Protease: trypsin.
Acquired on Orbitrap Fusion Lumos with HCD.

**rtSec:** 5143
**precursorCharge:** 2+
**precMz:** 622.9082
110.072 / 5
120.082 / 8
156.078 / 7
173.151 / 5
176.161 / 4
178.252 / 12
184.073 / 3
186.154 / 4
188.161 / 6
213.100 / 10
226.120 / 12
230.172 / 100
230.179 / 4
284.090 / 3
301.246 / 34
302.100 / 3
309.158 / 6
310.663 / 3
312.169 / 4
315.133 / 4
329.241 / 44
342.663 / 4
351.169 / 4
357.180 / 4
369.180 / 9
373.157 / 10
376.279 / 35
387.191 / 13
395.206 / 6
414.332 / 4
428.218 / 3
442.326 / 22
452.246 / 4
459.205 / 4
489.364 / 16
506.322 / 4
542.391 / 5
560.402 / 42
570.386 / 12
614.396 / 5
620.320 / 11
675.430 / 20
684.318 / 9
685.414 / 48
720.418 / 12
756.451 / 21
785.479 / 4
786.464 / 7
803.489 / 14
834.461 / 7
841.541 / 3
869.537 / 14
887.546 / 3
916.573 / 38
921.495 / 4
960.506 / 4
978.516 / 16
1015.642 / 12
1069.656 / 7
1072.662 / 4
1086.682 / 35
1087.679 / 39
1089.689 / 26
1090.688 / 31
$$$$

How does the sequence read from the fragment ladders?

Since the precursor at m/z 622.9082 has charge 2+, its neutral mass is 1243.802 Da.

Here is the y series, read from the C-terminus and starting from water plus a proton (19.018):
y1 376.279: +357.261 = K(+229.16)
y2 489.364: +113.085 = L/I
y3 560.402: +71.038 = A
y4 675.430: +115.028 = D
y5 803.489: +128.059 = Q
y6 916.573: +113.084 = L/I
What is left from the last y ion to MH+: 328.24 = V with the terminal +229.16

b series, N-terminal residue first, counted from a proton (1.007):
b1 329.241: +328.234 = V with the terminal +229.16
b2 442.326: +113.085 = L/I
b3 570.386: +128.060 = Q
b4 685.414: +115.028 = D
b5 756.451: +71.037 = A
b6 869.537: +113.086 = L/I
Last b ion to whole peptide (MH+, less water): 357.26 = K(+229.16)

(+229.16)-VLQDALK(+229.16) is the matched peptide, and its calculated mass is 1243.791 Da. Caveat: nothing in these steps tells L from I.

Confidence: 0.99
Peak assignments: cleaved tag (230.172), a1 (301.246), QDA internal (315.133), b1 (329.241), LQD internal (357.180), y1 (376.279), a2 (414.332), LQDA internal (428.218), b2 (442.326), y2 (489.364), a3 (542.391), y3 (560.402), b3 (570.386), prec-NH3++ (614.396), y4 (675.430), b4 (685.414), b5 (756.451), y5-H2O (785.479), y5-NH3 (786.464), y5 (803.489), a6 (841.541), b6 (869.537), y6 (916.573)